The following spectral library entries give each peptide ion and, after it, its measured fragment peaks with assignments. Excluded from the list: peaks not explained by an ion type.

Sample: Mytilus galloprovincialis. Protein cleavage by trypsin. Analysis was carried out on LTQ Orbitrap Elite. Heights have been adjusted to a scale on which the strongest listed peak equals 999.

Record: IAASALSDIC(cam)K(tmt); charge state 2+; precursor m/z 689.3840
[157.13,358] a2+,
[185.13,546] b2+,
[212.10,315] internal-AAS-H2O,
[230.11,143] internal-AAS,
[230.17,933] intact tag,
[256.17,141] b3+,
[325.19,203] b4-H2O+,
[343.20,128] b4+,
[376.28,484] y1+,
[536.31,711] y2+,
[649.39,414] y3+,
[764.42,399] y4+,
[851.45,999] y5+,
[964.53,359] y6+,
[1035.57,194] y7+,
[1122.60,203] y8+
Match confidence: high, 99%

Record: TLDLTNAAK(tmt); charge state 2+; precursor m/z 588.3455
[187.14,999] a2+,
[197.13,42] b2-H2O+,
[201.12,173] internal-LD-CO,
[215.14,317] b2+,
[216.10,49] internal-TN,
[229.12,128] internal-LD,
[230.17,414] intact tag,
[312.16,136] b3-H2O+,
[330.17,540] b3+,
[376.28,484] y1+,
[447.31,537] y2+,
[518.35,349] y3+,
[615.37,66] y4-NH3+,
[632.39,456] y4+,
[716.42,64] y5-NH3+,
[733.44,483] y5+,
[846.53,134] y6+,
[961.55,135] y7+
Match confidence: high, 99%

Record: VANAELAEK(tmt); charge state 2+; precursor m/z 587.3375
[143.12,166] a2+,
[171.11,268] b2+,
[230.17,614] intact tag,
[285.16,340] b3+,
[315.13,189] internal-NAE,
[356.19,124] b4+,
[376.28,967] y1+,
[505.32,606] y2+,
[576.36,999] y3+,
[689.44,780] y4+,
[800.47,133] y5-H2O+,
[818.48,442] y5+,
[889.52,177] y6+
Match confidence: high, 99%

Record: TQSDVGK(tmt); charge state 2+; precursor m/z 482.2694
[101.07,71] imm(Q),
[212.10,61] b2-H2O+,
[213.09,40] b2-NH3+,
[230.11,361] b2+,
[230.17,392] intact tag,
[376.28,225] y1+,
[432.17,35] b4+,
[433.30,999] y2+,
[532.37,512] y3+,
[647.39,339] y4+,
[716.42,44] y5-H2O+,
[734.43,907] y5+,
[845.46,156] y6-NH3+
Match confidence: high, 99%